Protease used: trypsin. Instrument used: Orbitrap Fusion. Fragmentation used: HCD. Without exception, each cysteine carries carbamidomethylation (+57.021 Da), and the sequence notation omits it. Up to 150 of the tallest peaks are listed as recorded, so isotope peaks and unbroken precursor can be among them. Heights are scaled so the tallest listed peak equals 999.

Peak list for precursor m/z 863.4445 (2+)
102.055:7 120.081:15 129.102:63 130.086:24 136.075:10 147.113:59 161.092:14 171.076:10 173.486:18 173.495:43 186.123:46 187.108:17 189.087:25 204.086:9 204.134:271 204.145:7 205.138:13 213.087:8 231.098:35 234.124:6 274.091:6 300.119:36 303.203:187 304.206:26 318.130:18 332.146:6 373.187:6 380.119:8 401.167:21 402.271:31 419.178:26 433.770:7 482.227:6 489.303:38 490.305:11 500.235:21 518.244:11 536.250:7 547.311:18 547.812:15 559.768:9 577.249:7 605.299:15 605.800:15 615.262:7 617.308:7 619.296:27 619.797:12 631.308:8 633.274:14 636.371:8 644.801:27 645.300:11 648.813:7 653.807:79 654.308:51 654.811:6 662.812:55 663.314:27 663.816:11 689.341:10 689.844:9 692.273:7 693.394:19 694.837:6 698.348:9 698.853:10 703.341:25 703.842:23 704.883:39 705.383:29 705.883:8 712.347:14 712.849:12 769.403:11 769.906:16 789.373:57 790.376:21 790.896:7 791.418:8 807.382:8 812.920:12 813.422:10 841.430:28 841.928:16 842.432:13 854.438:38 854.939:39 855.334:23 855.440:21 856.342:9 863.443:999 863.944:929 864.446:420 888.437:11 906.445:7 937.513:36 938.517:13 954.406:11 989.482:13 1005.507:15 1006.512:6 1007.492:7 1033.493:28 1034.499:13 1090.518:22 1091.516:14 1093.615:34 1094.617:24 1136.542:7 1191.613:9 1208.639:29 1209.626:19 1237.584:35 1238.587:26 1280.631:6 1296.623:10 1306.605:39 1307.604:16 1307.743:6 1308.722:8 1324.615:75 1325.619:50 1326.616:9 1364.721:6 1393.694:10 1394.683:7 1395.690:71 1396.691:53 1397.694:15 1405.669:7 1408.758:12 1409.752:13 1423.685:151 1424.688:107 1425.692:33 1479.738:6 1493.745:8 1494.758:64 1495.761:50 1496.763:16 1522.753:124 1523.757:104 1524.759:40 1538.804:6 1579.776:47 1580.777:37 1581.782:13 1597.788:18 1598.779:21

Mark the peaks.
  102.055 immonium E
  120.081 immonium F
  129.102 y1-18
  130.086 y1-17
  147.113 y1
  161.092 a2
  171.076 b2-18
  186.123 y2-18
  187.108 y2-17
  189.087 b2
  204.134 y2
  205.138 y2 iso1
  213.087 int(ET-18)
  231.098 int(ET)
  300.119 b3-18
  303.203 y3
  304.206 y3 iso1
  318.130 b3
  401.167 b4-18
  402.271 y4
  419.178 b4
  489.303 y5
  490.305 y5 iso1
  500.235 b5-18
  518.244 b5
  536.250 int(PFGFS)
  547.311 y10^2+
  547.812 y10^2+ iso1
  615.262 b6-18
  619.296 b11^2+
  619.797 b11^2+ iso1
  633.274 b6
  636.371 y6
  653.807 b12-18^2+
  654.308 b12-18^2+ iso1
  654.811 b12-18^2+ iso2
  662.812 b12^2+
  663.314 b12^2+ iso1
  663.816 b12^2+ iso2
  693.394 y7
  703.341 b13-18^2+
  703.842 b13-18^2+ iso1
  704.883 y13^2+
  705.383 y13^2+ iso1
  705.883 y13^2+ iso2
  712.347 b13^2+
  712.849 b13^2+ iso1
  769.403 y14^2+
  769.906 y14^2+ iso1
  789.373 b7
  790.376 b7 iso1
  812.920 y15^2+
  813.422 y15^2+ iso1
  854.438 precursor-18^2+
  854.939 precursor-18^2+ iso1
  855.440 precursor-18^2+ iso2
  863.443 precursor^2+
  863.944 precursor^2+ iso1
  864.446 precursor^2+ iso2
  937.513 y9
  938.517 y9 iso1
  1033.493 b9
  1034.499 b9 iso1
  1090.518 b10
  1091.516 b10 iso1
  1093.615 y10
  1094.617 y10 iso1
  1191.613 y11-17
  1208.639 y11
  1237.584 b11
  1238.587 b11 iso1
  1296.623 a12
  1306.605 b12-18
  1307.604 b12-18 iso1
  1324.615 b12
  1325.619 b12 iso1
  1326.616 b12 iso2
  1395.690 a13
  1396.691 a13 iso1
  1397.694 a13 iso2
  1405.669 b13-18
  1408.758 y13
  1409.752 y13 iso1
  1423.685 b13
  1424.688 b13 iso1
  1425.692 b13 iso2
  1494.758 a14
  1495.761 a14 iso1
  1496.763 a14 iso2
  1522.753 b14
  1523.757 b14 iso1
  1524.759 b14 iso2
  1579.776 b15
  1580.777 b15 iso1
  1581.782 b15 iso2

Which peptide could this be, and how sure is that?
1. TSETVDRPFGFSVVGK (firm)

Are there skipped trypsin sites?
No missed cleavages.

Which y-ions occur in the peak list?
y1, y2, y3, y4, y5, y6, y7, y9, y10, y11, y13, y14 and y15.

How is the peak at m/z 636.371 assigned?
The signal at m/z 636.371 corresponds to y6, namely the last 6 residues (FSVVGK), charge 1+.

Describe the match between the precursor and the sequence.
The expected m/z is 863.4440, making the error +0.6 ppm.